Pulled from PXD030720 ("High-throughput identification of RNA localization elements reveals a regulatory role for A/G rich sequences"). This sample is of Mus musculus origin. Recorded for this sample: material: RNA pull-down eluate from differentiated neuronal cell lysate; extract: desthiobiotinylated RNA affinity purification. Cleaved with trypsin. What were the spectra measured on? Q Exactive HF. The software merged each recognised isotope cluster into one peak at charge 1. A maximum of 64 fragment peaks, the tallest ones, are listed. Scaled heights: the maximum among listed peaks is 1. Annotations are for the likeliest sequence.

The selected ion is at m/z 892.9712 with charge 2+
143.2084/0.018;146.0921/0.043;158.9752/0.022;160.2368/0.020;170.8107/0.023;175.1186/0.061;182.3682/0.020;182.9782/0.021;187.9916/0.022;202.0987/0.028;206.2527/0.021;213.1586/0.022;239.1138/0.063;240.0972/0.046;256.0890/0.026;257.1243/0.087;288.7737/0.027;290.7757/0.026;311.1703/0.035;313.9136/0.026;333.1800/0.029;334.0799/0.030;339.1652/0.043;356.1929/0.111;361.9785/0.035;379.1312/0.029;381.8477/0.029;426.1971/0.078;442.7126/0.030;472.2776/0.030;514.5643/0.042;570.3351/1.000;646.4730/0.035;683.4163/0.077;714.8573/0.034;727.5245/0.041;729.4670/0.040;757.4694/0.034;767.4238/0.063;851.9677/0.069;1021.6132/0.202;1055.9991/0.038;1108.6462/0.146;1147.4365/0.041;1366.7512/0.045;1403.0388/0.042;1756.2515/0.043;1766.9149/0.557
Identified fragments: {"175.12": "y1", "239.11": "b2-H2O", "240.10": "b2-NH3", "257.12": "b2", "339.17": "b3-NH3", "356.19": "b3", "426.20": "b4-NH3", "570.34": "y5", "683.42": "y6", "1021.61": "y10", "1108.65": "y11"}
Suggested sequence: QQVSSM(ox)SGAPLLPQGLR, good
Theoretical neutral mass: 1783.9251 Da
Precursor error: +1.6 ppm
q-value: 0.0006
Protein: Microtubule-associated protein tau (Mapt, P10637)
Taxon: Mus musculus
Neutral mass: 1783.928 Da